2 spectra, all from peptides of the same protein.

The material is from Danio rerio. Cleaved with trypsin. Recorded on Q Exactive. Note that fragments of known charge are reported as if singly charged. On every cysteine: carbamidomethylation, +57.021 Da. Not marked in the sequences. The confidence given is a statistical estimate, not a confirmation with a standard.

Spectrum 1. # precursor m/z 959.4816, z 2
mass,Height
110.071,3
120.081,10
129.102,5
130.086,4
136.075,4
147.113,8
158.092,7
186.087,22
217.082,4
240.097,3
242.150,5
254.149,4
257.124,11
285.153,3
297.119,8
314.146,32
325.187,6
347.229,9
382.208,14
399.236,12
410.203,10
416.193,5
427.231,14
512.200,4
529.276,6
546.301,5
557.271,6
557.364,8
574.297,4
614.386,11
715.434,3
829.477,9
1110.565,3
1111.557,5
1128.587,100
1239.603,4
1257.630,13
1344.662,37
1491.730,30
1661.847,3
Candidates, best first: {"NAAGLFSEPSDNTGPITVK": 0.99}
Annotated peaks: y1 = 147.113, y3 = 347.229, y5 = 557.364, y6 = 614.386, y7 = 715.434, y8 = 829.477, y11 = 1128.587, y12 = 1257.630, y13 = 1344.662, y14 = 1491.730, y16 = 1661.847, b2 = 186.087, b3 = 257.124, b4 = 314.146, b5 = 427.231, b6 = 574.297, y1-H2O = 129.102, y1-NH3 = 130.086, y11-NH3 = 1111.557, b3-NH3 = 240.097, b4-NH3 = 297.119, b5-NH3 = 410.203, b6-NH3 = 557.271, a2 = 158.092, a5 = 399.236, a6 = 546.301, internal-SE = 217.082, internal-AGL = 242.150, F immonium = 120.081

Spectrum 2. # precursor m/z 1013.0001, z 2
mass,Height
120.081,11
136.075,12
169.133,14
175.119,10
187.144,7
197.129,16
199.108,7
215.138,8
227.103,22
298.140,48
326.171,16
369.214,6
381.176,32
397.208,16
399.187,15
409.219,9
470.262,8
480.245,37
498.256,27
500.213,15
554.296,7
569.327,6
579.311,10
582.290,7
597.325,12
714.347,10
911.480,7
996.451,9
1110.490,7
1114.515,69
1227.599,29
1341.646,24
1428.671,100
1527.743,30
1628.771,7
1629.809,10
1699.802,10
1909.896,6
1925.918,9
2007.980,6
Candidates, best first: {"VPEATVSNLTPNETYSFR": 0.99}
Annotated peaks: y1 = 175.119, y3 = 409.219, y9 = 1114.515, y10 = 1227.599, y11 = 1341.646, y12 = 1428.671, y13 = 1527.743, y17 = 1925.918, b2 = 197.129, b3 = 326.171, b4 = 397.208, b5 = 498.256, b6 = 597.325, b9 = 911.480, y8-NH3 = 996.451, b5-H2O = 480.245, b6-H2O = 579.311, a2 = 169.133, a4 = 369.214, a5 = 470.262, a6 = 569.327, internal-LT-CO = 187.144, internal-TP = 199.108, internal-LT = 215.138, internal-PE = 227.103, internal-PEA = 298.140, internal-PEAT = 399.187, F immonium = 120.081, Y immonium = 136.075

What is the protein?
Titin isoform X1 (ttn.1, A0AC58GHJ4).